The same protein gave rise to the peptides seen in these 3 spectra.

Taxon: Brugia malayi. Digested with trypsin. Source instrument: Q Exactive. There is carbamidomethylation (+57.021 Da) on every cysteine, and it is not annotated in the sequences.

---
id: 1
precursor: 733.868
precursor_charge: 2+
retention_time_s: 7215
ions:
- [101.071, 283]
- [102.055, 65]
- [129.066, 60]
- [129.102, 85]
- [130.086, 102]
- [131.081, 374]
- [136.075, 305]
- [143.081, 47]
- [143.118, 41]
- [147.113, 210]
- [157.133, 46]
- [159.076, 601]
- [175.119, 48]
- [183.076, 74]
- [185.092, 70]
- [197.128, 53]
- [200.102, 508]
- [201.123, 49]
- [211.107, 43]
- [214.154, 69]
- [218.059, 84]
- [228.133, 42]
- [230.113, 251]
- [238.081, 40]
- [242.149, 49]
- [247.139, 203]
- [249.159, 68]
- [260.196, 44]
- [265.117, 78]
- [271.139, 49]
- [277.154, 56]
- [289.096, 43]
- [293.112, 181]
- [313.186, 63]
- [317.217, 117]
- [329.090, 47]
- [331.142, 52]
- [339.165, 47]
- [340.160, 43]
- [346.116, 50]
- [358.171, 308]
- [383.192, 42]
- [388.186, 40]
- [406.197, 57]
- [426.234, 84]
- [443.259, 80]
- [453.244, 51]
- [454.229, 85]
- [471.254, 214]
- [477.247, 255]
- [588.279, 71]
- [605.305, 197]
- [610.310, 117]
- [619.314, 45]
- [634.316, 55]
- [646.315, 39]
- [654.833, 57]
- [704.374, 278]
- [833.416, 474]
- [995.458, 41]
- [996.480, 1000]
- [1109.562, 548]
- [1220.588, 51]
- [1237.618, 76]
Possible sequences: {"SAAQLYEVQCGIK": "very high, 99%"}
Interpreted peaks: immonium Q at 101.07 | immonium E at 102.06 | y1-H2O at 129.10 | y1-NH3 at 130.09 | a2 at 131.08 | immonium Y at 136.08 | internal-AA at 143.08 | y1 at 147.11 | b2 at 159.08 | internal-AQ at 200.10 | internal-QL-CO at 214.15 | internal-CG at 218.06 | internal-VQ at 228.13 | b3 at 230.11 | internal-QL at 242.15 | internal-LY-CO at 249.16 | y2 at 260.20 | internal-YE-CO at 265.12 | internal-AAQ at 271.14 | internal-LY at 277.15 | internal-QC at 289.10 | internal-YE at 293.11 | internal-AQL at 313.19 | y3 at 317.22 | internal-CGI at 331.14 | b4-H2O at 340.16 | internal-QCG at 346.12 | b4 at 358.17 | internal-LYE-H2O at 388.19 | internal-LYE at 406.20 | a5 at 443.26 | b5-H2O at 453.24 | b5-NH3 at 454.23 | b5 at 471.25 | y4 at 477.25 | y5-NH3 at 588.28 | y5 at 605.31 | y10-H2O^2 at 610.31 | y10^2 at 619.31 | b6 at 634.32 | y11-NH3^2 at 646.32 | y11^2 at 654.83 | y6 at 704.37 | y7 at 833.42 | y8 at 996.48 | y9 at 1109.56 | y10-NH3 at 1220.59 | y10 at 1237.62

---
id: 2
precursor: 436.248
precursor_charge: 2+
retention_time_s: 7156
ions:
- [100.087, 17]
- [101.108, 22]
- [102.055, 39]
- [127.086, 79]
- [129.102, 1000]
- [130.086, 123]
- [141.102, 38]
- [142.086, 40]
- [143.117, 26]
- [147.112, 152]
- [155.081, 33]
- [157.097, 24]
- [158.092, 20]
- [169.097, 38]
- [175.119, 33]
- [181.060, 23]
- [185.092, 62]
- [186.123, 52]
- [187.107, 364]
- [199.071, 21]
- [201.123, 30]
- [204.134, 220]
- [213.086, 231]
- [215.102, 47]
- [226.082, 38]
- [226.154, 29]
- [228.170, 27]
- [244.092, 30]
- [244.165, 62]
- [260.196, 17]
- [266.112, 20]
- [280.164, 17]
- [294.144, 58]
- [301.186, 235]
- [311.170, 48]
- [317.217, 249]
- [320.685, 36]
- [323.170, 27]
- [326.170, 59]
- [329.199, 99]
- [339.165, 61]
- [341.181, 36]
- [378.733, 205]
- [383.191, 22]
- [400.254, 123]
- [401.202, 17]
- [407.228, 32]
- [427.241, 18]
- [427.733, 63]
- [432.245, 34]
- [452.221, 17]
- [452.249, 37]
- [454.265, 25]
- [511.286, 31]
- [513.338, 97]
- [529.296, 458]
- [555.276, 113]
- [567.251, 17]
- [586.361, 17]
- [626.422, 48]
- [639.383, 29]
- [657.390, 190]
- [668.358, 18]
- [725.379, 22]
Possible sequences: {"DVKPDIGK": "very high, 99%"}
Interpreted peaks: immonium K at 101.11 | y1-H2O at 129.10 | y1-NH3 at 130.09 | y1 at 147.11 | internal-PD-CO at 185.09 | y2-H2O at 186.12 | a2 at 187.11 | y2 at 204.13 | internal-PD at 213.09 | b2 at 215.10 | internal-KP at 226.15 | internal-VK at 228.17 | y3 at 317.22 | y6-NH3^2 at 320.69 | b3-NH3 at 326.17 | y6^2 at 329.20 | internal-KPD at 341.18 | y7^2 at 378.73 | internal-PDIG at 383.19 | parent-H2O^2 at 427.24 | parent-NH3^2 at 427.73 | y4 at 432.25 | internal-KPDI at 454.27 | y5-H2O at 511.29 | y5 at 529.30 | b5 at 555.28 | y6-H2O at 639.38 | y6 at 657.39 | b6 at 668.36 | b7 at 725.38

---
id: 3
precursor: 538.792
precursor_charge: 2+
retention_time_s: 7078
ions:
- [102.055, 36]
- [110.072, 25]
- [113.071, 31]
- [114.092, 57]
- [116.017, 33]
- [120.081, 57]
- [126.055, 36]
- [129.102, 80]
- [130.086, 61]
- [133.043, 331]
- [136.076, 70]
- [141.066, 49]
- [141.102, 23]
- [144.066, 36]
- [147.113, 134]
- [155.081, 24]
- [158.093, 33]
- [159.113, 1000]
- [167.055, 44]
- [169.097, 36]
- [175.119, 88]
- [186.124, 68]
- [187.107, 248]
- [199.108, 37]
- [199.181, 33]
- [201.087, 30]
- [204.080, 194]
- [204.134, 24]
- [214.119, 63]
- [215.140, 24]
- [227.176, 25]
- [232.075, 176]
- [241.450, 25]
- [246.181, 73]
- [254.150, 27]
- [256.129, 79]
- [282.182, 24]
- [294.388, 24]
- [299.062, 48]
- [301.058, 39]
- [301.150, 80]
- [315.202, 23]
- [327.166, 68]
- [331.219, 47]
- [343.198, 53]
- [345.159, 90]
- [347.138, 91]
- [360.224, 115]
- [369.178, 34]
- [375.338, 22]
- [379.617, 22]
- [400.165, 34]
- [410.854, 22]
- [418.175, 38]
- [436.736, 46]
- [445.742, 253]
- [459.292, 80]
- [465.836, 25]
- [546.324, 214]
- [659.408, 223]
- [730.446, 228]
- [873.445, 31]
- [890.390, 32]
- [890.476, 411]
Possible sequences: {"SVCALSVNVK": "very high, 99%"}
Interpreted peaks: y1-H2O at 129.10 | y1-NH3 at 130.09 | immonium C(cam) at 133.04 | y1 at 147.11 | a2 at 159.11 | b2-H2O at 169.10 | internal-VN-CO at 186.12 | b2 at 187.11 | internal-CA-CO at 204.08 | internal-VN at 214.12 | internal-CA at 232.08 | y2 at 246.18 | internal-SVN at 301.15 | y3-NH3 at 343.20 | internal-CAL at 345.16 | b3 at 347.14 | y3 at 360.22 | b4-H2O at 400.17 | b4 at 418.18 | y8-H2O^2 at 436.74 | y8^2 at 445.74 | y4 at 459.29 | y5 at 546.32 | y6 at 659.41 | y7 at 730.45 | y8-NH3 at 873.45 | y8 at 890.48

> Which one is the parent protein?
L-lactate dehydrogenase (Bma-ldh-1, A0A0I9N7Y1).

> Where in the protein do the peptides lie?
DVKPDIGK (231-238), SVCALSVNVK (288-297), SAAQLYEVQCGIK (338-350).

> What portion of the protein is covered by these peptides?
Residue count: 31 covered of 352 total (9%).